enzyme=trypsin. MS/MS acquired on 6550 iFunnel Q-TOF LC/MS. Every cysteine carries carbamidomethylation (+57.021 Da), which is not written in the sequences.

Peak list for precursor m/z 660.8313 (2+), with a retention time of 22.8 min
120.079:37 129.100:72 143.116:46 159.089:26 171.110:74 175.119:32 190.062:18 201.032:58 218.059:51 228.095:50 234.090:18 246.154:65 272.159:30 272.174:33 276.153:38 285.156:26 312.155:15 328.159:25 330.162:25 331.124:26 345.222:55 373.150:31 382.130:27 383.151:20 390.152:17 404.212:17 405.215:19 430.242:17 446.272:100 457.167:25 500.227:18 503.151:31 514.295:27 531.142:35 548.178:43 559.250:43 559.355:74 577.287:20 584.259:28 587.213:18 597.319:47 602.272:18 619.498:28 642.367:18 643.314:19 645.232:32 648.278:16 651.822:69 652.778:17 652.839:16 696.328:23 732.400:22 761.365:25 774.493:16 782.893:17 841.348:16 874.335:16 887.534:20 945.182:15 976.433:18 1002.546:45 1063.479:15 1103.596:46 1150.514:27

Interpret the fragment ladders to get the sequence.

The uncharged mass of the precursor at m/z 660.8313 (2+) is 1319.648 Da.

y ladder, starting at 19.018 for water plus a proton, read from the C-terminus:
y1 175.119: +156.101 = R
y2 246.154: +71.035 = A
y3 345.222: +99.068 = V
y4 446.272: +101.050 = T
y5 559.355: +113.083 = L/I
y? 887.534: +328.179 = unidentified residues
y? 1002.546: +115.012 = D
y? 1103.596: +101.050 = T
MH+ minus the last y ion: 217.06 = a mass that would fit C(+57.02) + G

Starting from a proton (1.007), the b series reads from the N-terminus:
b2 218.059: +217.052 = a mass that would fit C(+57.02) + G
b? 548.178: +330.119 = unidentified residues
b? 976.433: +428.255 = unidentified residues
The gap from the last b ion to the whole peptide (MH+, less water) is 326.21, which corresponds to unidentified residues

Given the precursor mass, the b ion at 548.178 and the y ion at 887.534 break bonds that are 114.05 apart: N
Given the precursor mass, the b ion at 548.178 and the y ion at 559.355 break bonds that are 214.13 apart: a mass that would fit L/I + T

Putting the steps together: {217.052}TDN{214.13}LTVAR. This is not a full sequence. L stands for leucine or isoleucine, which have the same mass.

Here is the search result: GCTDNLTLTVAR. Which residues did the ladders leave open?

217.052 = GC(cam) (calculated 217.052)
214.13 = LT (calculated 214.132)
Its calculated mass is 1319.650 Da, and the precursor gives 1319.648.

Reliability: confident
Fragment annotation: 175.119 [y1+] | 190.062 [a2+] | 218.059 [b2+] | 246.154 [y2+] | 272.159 [internal-TVA] | 331.124 [internal-TDN] | 345.222 [y3+] | 446.272 [y4+] | 531.142 [b5-NH3+] | 548.178 [b5+] | 559.355 [y5+] | 651.822 [precursor-H2O++] | 887.534 [y8+] | 976.433 [b9+] | 1002.546 [y9+] | 1103.596 [y10+]